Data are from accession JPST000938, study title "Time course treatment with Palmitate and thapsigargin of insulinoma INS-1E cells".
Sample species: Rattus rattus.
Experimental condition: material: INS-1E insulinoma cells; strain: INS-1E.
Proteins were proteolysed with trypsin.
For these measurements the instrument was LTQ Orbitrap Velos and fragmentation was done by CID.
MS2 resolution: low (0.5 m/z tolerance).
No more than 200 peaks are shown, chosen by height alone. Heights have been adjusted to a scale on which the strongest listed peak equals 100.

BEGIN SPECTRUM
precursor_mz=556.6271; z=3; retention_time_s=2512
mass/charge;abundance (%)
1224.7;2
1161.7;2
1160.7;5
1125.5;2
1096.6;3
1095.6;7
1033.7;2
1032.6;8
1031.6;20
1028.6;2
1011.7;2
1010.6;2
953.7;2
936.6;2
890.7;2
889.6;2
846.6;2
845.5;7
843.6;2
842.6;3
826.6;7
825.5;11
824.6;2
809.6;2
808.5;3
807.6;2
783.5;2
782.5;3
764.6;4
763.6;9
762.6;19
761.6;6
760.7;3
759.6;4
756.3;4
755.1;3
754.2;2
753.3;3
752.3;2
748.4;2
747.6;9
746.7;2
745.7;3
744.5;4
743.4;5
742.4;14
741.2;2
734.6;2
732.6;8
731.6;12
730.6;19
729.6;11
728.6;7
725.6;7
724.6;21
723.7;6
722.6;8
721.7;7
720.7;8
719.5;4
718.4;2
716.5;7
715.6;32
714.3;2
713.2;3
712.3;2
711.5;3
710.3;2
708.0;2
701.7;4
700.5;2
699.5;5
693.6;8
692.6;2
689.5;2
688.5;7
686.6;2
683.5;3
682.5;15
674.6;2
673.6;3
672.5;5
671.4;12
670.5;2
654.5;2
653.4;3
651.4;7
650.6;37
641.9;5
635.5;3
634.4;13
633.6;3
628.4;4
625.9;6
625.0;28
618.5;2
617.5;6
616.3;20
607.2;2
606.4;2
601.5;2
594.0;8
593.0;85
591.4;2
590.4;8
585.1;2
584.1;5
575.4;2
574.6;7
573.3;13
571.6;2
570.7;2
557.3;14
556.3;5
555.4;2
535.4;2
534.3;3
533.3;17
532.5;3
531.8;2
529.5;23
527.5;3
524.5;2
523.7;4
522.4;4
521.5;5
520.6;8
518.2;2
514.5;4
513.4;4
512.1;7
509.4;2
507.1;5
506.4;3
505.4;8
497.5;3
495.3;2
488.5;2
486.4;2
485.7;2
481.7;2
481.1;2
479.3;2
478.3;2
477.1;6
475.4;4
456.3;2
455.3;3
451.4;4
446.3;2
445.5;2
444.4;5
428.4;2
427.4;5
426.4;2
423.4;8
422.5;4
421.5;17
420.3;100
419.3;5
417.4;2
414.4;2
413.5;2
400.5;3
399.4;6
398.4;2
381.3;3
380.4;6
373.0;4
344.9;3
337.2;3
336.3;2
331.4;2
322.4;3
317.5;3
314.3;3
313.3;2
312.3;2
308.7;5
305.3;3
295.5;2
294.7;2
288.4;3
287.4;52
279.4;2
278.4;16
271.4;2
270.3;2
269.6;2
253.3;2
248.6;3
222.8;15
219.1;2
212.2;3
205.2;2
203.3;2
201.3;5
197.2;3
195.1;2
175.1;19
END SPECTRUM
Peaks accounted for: 420.3: b1; 287.4: y4^2+; 625.0: y10^2+; 175.1: y1; 762.6: b4; 421.5: b1 M+1; 533.3: b2; 222.8: y3^2+; 742.4: y6-NH3; 573.3: y4; 634.4: b3; 671.4: y5-NH3; 763.6: b4 M+1; 747.6: b10^2+; 505.4: a2; 1095.6: b7; 688.5: y5; 743.4: y6-NH3 M+1; 444.4: y3; 672.5: y5-NH3 M+1; 635.5: b3 M+1; 1096.6: b7 M+1; 534.3: b2 M+1; 689.5: y5 M+1; 606.4: a3; 1224.7: b8
Peptide call: [iTRAQ8plex]-DLTQM[Oxidation]ADELRR
Posterior probability: 99%
Alternative assignments: none
Modified residues: an iTRAQ 8-plex tag on the N-terminus and oxidation on M5
Formula: C61[13C]7H118N21[15N]O24S
Calculated mass: 1666.8615 Da
Precursor error: -1.2 ppm
Backbone bonds with an ion: 8 of 10
Neutral mass: 1666.859 Da
Order not fixed by the main ion series: M5-A6, L9-R10